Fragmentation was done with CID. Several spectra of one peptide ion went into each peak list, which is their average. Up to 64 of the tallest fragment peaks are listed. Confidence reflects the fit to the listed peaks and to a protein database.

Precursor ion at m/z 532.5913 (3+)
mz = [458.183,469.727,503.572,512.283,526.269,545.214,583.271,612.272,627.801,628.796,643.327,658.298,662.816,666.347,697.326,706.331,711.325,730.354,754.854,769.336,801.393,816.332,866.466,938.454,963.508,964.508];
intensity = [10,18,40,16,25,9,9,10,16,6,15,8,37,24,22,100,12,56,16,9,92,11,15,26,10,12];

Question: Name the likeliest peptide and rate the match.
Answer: SPSASDLHASMSLHR
Estimated probability: 99%

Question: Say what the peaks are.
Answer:
mz,ion
512.28,y(4)
643.33,y(5)
730.35,y(6)
801.39,y(7)
938.45,y(8)
469.73,y(8)^2
526.27,y(9)^2
662.82,y(12)^2
706.33,y(13)^2
754.85,y(14)^2
503.57,y(14)^3
545.21,b(6)
658.30,b(7)
711.33,b(14)^2
697.33,y(13)-H2O^2
458.18,internal PSASD